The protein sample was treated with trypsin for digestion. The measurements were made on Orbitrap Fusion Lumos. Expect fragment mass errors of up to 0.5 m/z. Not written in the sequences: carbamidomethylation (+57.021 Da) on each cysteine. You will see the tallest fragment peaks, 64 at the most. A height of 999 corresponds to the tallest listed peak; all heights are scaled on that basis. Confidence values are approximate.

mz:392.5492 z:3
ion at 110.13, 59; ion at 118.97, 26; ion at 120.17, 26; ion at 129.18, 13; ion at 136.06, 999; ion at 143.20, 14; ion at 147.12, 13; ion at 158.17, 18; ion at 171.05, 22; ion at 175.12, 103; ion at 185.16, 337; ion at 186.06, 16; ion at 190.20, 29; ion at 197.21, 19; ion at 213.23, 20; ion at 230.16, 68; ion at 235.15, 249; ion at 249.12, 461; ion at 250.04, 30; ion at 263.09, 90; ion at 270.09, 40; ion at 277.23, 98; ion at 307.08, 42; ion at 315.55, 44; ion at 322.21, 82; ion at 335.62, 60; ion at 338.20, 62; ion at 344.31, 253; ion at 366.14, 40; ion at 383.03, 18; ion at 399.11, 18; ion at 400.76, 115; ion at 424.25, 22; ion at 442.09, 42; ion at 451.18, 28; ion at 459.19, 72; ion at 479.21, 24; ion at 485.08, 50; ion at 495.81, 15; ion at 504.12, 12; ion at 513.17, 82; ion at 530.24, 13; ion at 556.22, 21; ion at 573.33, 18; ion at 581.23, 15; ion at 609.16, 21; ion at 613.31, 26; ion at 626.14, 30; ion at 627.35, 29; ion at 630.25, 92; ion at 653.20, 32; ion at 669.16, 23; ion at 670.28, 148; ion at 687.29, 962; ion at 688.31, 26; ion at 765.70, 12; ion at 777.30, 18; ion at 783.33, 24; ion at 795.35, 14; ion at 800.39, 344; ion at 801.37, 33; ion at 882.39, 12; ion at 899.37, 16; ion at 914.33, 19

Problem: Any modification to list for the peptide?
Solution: No modification to report.

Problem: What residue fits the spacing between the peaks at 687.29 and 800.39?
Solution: Taking the difference yields 113.10, in agreement with leucine or isoleucine (L/I), residue mass 113.08.

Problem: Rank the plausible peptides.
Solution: LYVIGGNHFR - 99%

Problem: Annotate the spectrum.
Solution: y1 175.12, y2 322.21, y3 459.19, y5 630.25, y5(2+) 315.55, y6 687.29, y6(2+) 344.31, y7 800.39, y7(2+) 400.76, b2 277.23, y4-NH3 556.22, y5-NH3 613.31, y6-NH3 670.28, y7-NH3 783.33, a2 249.12, imm(H) 110.13, imm(Y) 136.06, y6 isotope 688.31, y7 isotope 801.37

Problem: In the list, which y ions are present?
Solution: y1, y2, y3, y5, y6 and y7.

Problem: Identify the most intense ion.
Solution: The ion at m/z 136.06 is imm(Y), corresponding to the immonium ion of tyrosine.

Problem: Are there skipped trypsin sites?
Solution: No site was missed.

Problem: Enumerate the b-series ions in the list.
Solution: b2.